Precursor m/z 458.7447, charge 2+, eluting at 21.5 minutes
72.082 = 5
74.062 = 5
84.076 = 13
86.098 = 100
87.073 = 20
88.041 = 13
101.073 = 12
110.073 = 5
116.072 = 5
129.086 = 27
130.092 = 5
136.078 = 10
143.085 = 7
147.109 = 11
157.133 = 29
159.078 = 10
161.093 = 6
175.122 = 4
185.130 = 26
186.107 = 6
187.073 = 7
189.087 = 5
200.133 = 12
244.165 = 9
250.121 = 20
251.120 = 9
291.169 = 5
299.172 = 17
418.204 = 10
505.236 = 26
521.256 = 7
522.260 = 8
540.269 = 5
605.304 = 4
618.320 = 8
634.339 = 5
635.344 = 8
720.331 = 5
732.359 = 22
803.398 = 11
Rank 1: IANLSGGER
Match confidence: 99%
PTMs: none | Elemental formula: C37H65N13O14 | Calculated mass: 915.4774 Da | Precursor mass error: -2.8 ppm | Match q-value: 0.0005 | Protein match: Energy-dependent translational throttle protein EttA (ettA, P0A9W4) | Neutral mass: 915.475 Da | Order taken from the database: G6-E8
Identified fragments: 86.098 is L/I immonium, 157.133 is a2, 159.078 is int(GE-CO), 175.122 is y1, 185.130 is b2, 187.073 is int(GE), 299.172 is b3, 418.204 is y4, 505.236 is y5, 618.320 is y6, 732.359 is y7, 803.398 is y8

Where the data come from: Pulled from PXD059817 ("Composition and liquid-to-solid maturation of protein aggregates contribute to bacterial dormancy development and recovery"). Sample organism: Escherichia coli. The study examines how protein aggregation, especially of energy-related proteins, drives ATP depletion and dormancy in Escherichia coli, and how aggregates mature from liquid-like condensates to solid aggregates during the transition from persister to viable-but-nonculturable state. Insoluble protein aggregates were isolated from cultures and analysed by proteomics; only one run is deposited. Sample details: material: cells; extract: insoluble protein aggregates (detergent-washed pellet). Proteins were subjected to digestion with trypsin. Instrument: Q Exactive HF.